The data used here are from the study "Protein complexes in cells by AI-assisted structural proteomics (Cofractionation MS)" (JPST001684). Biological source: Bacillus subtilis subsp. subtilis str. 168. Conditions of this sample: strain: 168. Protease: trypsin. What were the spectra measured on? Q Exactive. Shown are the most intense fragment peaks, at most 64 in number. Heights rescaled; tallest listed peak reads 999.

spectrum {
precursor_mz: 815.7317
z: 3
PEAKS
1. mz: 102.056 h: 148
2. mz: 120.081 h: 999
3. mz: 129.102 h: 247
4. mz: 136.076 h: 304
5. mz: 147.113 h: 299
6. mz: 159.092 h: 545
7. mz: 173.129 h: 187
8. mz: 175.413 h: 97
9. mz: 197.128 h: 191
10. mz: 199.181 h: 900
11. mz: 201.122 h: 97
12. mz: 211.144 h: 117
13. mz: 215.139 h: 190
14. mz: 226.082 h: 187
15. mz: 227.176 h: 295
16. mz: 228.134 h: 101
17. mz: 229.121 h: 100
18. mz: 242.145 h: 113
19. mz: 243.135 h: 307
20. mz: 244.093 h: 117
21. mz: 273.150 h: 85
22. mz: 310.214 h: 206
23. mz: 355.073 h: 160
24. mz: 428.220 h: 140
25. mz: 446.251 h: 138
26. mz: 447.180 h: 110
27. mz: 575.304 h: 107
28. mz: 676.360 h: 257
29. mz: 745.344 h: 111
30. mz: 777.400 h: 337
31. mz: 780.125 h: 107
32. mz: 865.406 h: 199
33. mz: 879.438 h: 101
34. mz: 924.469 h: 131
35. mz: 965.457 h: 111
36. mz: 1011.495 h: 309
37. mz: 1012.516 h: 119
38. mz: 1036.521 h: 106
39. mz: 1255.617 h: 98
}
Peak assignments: 147.113 y1 +K, 575.304 y5, 777.400 y7 +TT, 924.469 y8 +F, 1011.495 y9 +S, 227.176 b2 +LI, 129.102 y1-H2O, 201.122 y2-NH3, 199.181 a2, 226.082 internal EN-H2O, 229.121 internal DL, 244.093 internal EN, 102.056 E immonium, 120.081 F immonium, 159.092 W immonium
Proposed peptide: LIWSSIQSFENESFTTEDLAK (0.90)
Theoretical neutral mass: 2444.1747 Da
Mass error: -0.6 ppm
Share of listed intensity explained: 57%
Bonds covered: 6 of 20
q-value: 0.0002
Protein match: Transcriptional regulatory protein MalR (malR, O05251)
Protein positions: 163-183
Residues whose order the peaks leave open: W3-E12, E17-A20